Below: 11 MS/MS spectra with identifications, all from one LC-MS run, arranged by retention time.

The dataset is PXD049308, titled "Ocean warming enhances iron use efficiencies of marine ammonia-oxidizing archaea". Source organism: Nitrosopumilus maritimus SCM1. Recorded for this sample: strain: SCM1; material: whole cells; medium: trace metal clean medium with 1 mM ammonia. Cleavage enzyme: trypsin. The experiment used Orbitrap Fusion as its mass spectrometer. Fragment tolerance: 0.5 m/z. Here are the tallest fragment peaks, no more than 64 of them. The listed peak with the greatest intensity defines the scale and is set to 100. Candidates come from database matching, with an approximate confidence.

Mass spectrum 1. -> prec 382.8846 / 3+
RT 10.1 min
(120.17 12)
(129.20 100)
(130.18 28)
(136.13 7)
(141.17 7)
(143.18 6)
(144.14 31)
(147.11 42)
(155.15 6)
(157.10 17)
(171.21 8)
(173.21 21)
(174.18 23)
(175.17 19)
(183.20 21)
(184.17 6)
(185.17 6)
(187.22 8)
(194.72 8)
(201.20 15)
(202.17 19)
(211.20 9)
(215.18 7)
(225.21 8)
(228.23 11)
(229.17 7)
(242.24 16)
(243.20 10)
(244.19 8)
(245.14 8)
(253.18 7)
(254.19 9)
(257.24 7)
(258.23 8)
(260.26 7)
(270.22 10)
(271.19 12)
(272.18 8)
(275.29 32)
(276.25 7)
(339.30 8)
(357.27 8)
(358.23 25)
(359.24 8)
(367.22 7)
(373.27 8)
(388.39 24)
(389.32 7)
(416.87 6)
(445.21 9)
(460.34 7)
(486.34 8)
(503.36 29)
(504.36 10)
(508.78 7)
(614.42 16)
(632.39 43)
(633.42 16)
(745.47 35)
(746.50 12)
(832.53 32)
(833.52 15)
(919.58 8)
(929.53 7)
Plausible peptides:
#1 INSSLEDLKK	confident, 99%
Chemical formula: C49H87N13O18
Bond coverage: 8 of 9
Interpreted peaks:
ion	m/z
y1-H2O	129.20
y1	147.11
y3^2+	194.72
b2	228.23
y2-H2O	257.24
y2	275.29
y6^2+	373.27
y3	388.39
y3 iso1	389.32
y7^2+	416.87
y8^2+	460.34
y4-NH3	486.34
y4	503.36
y4 iso1	504.36
y5-H2O	614.42
y5	632.39
y5 iso1	633.42
y6	745.47
y6 iso1	746.50
y7	832.53
y7 iso1	833.52
y8	919.58

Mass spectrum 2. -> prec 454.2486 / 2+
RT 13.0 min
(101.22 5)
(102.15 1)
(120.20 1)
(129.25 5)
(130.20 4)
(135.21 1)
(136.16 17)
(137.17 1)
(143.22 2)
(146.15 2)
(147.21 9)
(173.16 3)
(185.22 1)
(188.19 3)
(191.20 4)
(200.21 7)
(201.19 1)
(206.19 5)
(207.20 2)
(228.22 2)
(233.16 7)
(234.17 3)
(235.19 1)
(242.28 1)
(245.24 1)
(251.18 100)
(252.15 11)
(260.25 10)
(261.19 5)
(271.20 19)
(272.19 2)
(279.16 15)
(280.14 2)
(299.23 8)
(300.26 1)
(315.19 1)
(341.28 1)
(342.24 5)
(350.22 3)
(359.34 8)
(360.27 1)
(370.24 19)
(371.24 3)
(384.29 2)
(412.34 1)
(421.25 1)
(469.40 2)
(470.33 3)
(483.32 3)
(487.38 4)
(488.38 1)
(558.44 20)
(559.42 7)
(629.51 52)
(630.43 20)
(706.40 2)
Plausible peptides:
#1 DYAAQVIK	confident, 99%
Chemical formula: C41H66N10O13
Bond coverage: 6 of 7
Interpreted peaks:
ion	m/z
y1-H2O	129.25
immonium Y	136.16
y1	147.21
a2	251.18
y2	260.25
b2	279.16
y3-NH3	342.24
b3	350.22
y3	359.34
y3 iso1	360.27
y4-NH3	470.33
y4	487.38
y4 iso1	488.38
y5	558.44
y5 iso1	559.42
y6	629.51
y6 iso1	630.43

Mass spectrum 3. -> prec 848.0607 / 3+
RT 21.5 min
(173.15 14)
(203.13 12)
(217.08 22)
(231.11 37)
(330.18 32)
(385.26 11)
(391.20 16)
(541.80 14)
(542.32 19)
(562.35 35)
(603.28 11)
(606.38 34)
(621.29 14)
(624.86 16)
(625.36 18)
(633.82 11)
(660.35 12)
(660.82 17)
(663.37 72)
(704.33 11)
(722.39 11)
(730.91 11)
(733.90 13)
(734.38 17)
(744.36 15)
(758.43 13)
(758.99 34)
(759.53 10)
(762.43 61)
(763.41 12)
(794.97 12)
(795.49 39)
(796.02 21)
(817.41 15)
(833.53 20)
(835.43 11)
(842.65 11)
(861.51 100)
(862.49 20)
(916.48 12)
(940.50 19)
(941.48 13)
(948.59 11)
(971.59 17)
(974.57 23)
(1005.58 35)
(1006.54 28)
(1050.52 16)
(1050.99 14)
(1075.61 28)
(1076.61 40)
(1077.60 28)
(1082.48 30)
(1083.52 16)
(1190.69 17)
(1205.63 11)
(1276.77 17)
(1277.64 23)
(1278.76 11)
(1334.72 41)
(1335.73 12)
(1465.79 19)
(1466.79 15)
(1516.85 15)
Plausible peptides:
#1 SIETHHTEM(+15.99)PSAEAGDNIGFNLR	probable, 85%
Chemical formula: C106H164N32O39S
Bond coverage: 9 of 22
Interpreted peaks:
ion	m/z
a2	173.15
b3	330.18
y3-NH3	385.26
b9^2+	541.80
y11^2+	603.28
y5	606.38
b11-H2O^2+	624.86
b11^2+	633.82
b12-H2O^2+	660.35
y14^2+	730.91
b13^2+	733.90
y15-H2O^2+	795.49
y7	833.53
y8	948.59
y9	1005.58
y9 iso1	1006.54
y10	1076.61
y10 iso1	1077.60
b9	1082.48
b9 iso1	1083.52
y11	1205.63
y12	1276.77

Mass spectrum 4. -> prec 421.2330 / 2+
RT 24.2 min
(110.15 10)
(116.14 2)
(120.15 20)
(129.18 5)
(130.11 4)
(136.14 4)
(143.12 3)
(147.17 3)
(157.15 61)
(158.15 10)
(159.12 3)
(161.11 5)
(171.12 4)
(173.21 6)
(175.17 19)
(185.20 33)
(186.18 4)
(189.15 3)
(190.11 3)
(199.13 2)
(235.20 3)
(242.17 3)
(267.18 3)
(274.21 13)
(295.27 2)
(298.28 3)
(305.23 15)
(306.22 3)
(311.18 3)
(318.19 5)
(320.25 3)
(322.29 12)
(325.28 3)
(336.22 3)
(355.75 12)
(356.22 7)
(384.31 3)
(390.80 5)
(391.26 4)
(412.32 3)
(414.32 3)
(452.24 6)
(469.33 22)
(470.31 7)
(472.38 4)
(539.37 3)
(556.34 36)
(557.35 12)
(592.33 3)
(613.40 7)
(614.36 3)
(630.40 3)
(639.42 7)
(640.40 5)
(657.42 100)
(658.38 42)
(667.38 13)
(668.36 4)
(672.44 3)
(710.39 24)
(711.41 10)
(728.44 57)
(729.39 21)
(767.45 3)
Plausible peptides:
#1 LATSFFR	confident, 99%
Chemical formula: C40H60N10O10
Bond coverage: 6 of 6
Interpreted peaks:
ion	m/z
immonium F	120.15
a2	157.15
y1	175.17
b2	185.20
y2-NH3	305.23
y2	322.29
y6-H2O^2+	355.75
y3	469.33
y3 iso1	470.31
y4-NH3	539.37
y4	556.34
y4 iso1	557.35
y5	657.42
y5 iso1	658.38
b6	667.38
b6 iso1	668.36
y6-H2O	710.39
y6	728.44
y6 iso1	729.39

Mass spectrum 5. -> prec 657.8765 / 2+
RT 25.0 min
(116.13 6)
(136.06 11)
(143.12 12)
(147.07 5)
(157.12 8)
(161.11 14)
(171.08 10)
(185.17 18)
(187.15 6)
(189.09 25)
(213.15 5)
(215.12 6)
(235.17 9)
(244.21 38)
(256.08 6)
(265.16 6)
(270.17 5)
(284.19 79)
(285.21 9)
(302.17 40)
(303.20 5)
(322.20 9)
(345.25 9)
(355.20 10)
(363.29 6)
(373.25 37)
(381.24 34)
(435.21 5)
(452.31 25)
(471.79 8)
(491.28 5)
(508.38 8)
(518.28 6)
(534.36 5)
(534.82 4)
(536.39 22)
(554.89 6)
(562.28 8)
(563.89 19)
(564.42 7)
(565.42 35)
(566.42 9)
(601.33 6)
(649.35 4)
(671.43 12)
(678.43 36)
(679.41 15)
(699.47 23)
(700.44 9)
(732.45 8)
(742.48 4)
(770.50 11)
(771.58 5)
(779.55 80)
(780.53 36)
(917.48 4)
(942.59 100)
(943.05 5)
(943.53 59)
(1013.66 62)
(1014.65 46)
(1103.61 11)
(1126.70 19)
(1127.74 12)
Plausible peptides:
#1 STLAYTLLAHPK	confident, 99%
Chemical formula: C61H99N15O17
Bond coverage: 10 of 11
Interpreted peaks:
ion	m/z
immonium Y	136.06
y1	147.07
a2	161.11
b2-H2O	171.08
b2	189.09
y2	244.21
b3-H2O	284.19
b3	302.17
a4	345.25
b4-H2O	355.20
y3-H2O	363.29
b4	373.25
y3	381.24
y4-NH3	435.21
y4	452.31
y8^2+	471.79
a5	508.38
b5-H2O	518.28
b5	536.39
y10-H2O^2+	554.89
y10^2+	563.89
y5	565.42
y5 iso1	566.42
y6	678.43
y6 iso1	679.41
b7-H2O	732.45
y7	779.55
y7 iso1	780.53
y8	942.59
y9	1013.66
y9 iso1	1014.65
y10	1126.70
y10 iso1	1127.74

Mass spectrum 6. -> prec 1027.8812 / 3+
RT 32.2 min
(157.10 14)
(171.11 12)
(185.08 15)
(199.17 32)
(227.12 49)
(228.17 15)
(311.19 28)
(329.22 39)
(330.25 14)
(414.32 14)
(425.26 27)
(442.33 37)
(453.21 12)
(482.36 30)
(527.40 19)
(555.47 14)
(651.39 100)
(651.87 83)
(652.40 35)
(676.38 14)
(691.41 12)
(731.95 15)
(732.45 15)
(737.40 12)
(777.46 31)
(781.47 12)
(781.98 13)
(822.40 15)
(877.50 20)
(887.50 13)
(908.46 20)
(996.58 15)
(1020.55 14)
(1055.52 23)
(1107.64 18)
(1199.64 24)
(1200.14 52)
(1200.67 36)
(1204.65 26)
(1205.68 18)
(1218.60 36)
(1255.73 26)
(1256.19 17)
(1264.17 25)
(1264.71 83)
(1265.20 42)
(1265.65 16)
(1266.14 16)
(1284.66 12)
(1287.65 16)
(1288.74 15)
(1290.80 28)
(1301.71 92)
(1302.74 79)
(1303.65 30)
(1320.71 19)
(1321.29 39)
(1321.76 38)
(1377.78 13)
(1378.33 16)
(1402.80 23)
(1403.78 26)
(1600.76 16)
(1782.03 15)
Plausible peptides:
#1 LSQLIEGQGANVVKLETPPGQNATFDQVK	probable, 90%
Chemical formula: C135H221N37O45
Bond coverage: 10 of 28
Interpreted peaks:
ion	m/z
b3-H2O	311.19
b3	329.22
a4	414.32
b4-NH3	425.26
b4	442.33
a5	527.40
b5	555.47
y12^2+	651.39
y6	737.40
y22^3+	781.47
b9-H2O	908.46
y10	1107.64
y23^2+	1199.64
y11	1204.65
y11 iso1	1205.68
y24^2+	1264.17
y12-NH3	1284.66
y12	1301.71
y12 iso1	1302.74
y25^2+	1320.71
y13	1402.80

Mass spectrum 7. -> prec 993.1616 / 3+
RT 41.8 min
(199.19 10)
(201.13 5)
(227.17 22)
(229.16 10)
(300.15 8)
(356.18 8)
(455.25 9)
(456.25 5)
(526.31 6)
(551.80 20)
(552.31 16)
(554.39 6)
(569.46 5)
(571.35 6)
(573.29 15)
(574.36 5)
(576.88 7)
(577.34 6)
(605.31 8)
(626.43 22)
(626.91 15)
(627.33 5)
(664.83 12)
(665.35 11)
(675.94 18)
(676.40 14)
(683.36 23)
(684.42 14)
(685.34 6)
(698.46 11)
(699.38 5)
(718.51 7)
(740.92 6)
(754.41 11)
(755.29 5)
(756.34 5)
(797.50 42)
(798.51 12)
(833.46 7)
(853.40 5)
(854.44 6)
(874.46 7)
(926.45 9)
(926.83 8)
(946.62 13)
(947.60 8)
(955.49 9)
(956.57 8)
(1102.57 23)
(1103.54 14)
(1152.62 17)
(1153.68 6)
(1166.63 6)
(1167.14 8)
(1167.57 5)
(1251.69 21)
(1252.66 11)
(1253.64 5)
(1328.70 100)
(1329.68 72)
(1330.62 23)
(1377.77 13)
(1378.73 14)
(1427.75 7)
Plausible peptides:
#1 IIVGDAEVPEEVVEAVPEPMATEPAEEK	probable, 90%
Chemical formula: C130H209N29O48S
Bond coverage: 12 of 27
Interpreted peaks:
ion	m/z
a2	199.19
b2	227.17
y10^2+	551.80
b6	569.46
y5	573.29
y5 iso1	574.36
b11^2+	576.88
b12^2+	626.43
y12^2+	664.83
b13^2+	675.94
b7	698.46
b7 iso1	699.38
b8	797.50
b8 iso1	798.51
y8	874.46
y10	1102.57
y10 iso1	1103.54
b11	1152.62
b11 iso1	1153.68
b12 or b24^2+	1251.69
y12	1328.70
y12 iso1	1329.68
y13	1427.75

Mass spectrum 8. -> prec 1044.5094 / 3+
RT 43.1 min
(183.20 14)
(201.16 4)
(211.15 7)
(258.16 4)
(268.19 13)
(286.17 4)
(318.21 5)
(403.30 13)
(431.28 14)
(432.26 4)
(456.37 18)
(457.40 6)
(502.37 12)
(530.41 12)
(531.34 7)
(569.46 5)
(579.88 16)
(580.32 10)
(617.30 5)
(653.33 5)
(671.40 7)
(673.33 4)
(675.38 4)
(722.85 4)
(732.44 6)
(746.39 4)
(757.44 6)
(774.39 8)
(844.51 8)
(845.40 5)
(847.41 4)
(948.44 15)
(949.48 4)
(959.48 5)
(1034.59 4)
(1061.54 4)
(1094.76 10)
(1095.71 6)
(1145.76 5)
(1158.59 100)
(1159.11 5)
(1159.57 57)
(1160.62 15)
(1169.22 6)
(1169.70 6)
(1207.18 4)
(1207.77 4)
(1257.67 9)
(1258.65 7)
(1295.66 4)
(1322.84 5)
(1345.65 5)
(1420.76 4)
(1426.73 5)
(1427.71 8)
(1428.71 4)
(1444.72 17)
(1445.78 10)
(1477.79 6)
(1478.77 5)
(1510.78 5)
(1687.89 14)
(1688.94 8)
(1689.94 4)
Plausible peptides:
#1 WVTVNAPDSFNNVPIGYVPITDDENAAGR	probable, 90%
Chemical formula: C139H207N37O46
Bond coverage: 13 of 28
Interpreted peaks:
ion	m/z
a2	258.16
b2-H2O	268.19
y11^2+	579.88
y6	617.30
b6-H2O	653.33
b6	671.40
y7	732.44
y16^2+	844.51
y8	847.41
y9	948.44
y9 iso1	949.48
y10	1061.54
y11	1158.59
y12	1257.67
y12 iso1	1258.65
b24^2+	1322.84
b12	1345.65
y13	1420.76
b13-H2O	1426.73
b13-NH3	1427.71
b13-NH3 iso1	1428.71
b13	1444.72
b13 iso1	1445.78
y14	1477.79
y14 iso1	1478.77
y16	1687.89
y16 iso1	1688.94

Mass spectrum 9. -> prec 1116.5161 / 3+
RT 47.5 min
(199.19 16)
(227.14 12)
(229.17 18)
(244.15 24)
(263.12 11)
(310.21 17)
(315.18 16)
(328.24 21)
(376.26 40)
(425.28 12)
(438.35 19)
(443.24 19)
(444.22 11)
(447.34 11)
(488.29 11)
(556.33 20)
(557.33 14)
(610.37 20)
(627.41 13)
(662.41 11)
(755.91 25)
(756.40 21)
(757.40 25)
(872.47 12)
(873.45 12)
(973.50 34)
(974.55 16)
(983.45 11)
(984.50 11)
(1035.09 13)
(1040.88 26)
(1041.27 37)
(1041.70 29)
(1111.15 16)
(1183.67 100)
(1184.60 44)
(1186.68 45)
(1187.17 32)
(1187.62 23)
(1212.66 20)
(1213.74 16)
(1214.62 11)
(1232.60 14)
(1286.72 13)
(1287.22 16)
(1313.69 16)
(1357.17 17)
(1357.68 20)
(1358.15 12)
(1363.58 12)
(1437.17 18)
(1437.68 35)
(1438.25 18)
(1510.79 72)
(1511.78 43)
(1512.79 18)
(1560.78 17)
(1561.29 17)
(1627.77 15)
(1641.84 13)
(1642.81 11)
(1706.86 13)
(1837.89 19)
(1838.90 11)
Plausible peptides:
#1 IDFVC(+57.02)SGITSNHEFVMPTEPITDFGDSGFK	probable, 90%
Chemical formula: C149H219N35O49S2
Bond coverage: 12 of 29
Interpreted peaks:
ion	m/z
b2	229.17
b3	376.26
y4	438.35
a4	447.34
y6	610.37
y14^2+	755.91
y7	757.40
y8	872.47
y9	973.50
y9 iso1	974.55
y28^3+	1040.88
y11	1183.67
y11 iso1	1184.60
b23-H2O^2+	1287.22
y24^2+ or b12-H2O	1313.69
y25^2+	1357.17
y26^2+	1437.17
y14	1510.79
y14 iso1	1511.78
y15	1641.84
y15 iso1	1642.81
b15	1706.86
b16	1837.89
b16 iso1	1838.90

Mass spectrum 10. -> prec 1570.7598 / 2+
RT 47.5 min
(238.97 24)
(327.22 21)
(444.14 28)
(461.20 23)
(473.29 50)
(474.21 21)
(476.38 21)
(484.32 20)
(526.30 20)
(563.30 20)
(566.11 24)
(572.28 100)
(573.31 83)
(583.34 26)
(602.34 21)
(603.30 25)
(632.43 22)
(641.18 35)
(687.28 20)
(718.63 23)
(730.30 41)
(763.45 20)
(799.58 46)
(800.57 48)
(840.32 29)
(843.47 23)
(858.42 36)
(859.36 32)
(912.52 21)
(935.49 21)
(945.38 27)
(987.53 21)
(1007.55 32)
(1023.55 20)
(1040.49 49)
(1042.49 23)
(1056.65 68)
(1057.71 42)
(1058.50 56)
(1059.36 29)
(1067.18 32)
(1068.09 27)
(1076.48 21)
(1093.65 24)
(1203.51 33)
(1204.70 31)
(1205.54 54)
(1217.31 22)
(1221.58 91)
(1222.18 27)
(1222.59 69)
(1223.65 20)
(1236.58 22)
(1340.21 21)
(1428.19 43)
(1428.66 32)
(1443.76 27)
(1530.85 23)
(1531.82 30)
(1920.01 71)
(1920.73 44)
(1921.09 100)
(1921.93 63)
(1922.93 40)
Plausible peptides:
#1 ATNPC(+57.02)GEQSLYPYESC(+57.02)NLGSINLVNLVK	probable, 90%
Chemical formula: C135H214N36O46S2
Bond coverage: 13 of 27
Interpreted peaks:
ion	m/z
y4	473.29
y4 iso1	474.21
b5-H2O	526.30
y5	572.28
b6-H2O	583.34
b7	730.30
y7	799.58
b8-H2O	840.32
b8	858.42
y8	912.52
b9	945.38
b10-H2O	1040.49
y10	1056.65
y10 iso1	1057.71
b10	1058.50
b10 iso1	1059.36
b11-H2O	1203.51
b11-H2O iso1	1204.70
b11	1221.58
y25^2+	1428.19
y13	1443.76
y14	1530.85
y17	1920.01

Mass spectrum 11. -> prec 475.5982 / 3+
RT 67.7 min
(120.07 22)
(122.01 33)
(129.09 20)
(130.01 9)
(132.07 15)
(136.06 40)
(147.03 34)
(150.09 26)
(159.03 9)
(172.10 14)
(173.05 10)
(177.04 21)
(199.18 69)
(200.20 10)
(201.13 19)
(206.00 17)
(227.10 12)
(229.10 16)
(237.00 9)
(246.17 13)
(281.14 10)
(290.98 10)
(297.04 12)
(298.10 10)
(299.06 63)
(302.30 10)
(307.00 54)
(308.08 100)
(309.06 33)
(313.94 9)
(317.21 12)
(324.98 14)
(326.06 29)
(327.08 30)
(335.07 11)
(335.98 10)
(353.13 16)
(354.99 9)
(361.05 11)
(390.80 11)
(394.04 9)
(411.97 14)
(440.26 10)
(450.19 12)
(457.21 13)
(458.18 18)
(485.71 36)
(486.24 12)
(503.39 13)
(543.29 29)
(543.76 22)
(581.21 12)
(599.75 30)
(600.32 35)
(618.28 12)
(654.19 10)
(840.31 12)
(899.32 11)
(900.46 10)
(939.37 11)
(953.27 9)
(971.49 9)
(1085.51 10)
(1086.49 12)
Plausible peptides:
#1 IIIDASGHDSVAVK	confident, 99%
Chemical formula: C62H105N17O21
Bond coverage: 9 of 13
Interpreted peaks:
ion	m/z
y1-H2O	129.09
y1	147.03
a2	199.18
b2	227.10
y2	246.17
y3-H2O	299.06
y3	317.21
y9^2+	450.19
y10^2+	485.71
y5	503.39
y11^2+	543.29
y12^2+	599.75
y6	618.28
y9	899.32
y11	1085.51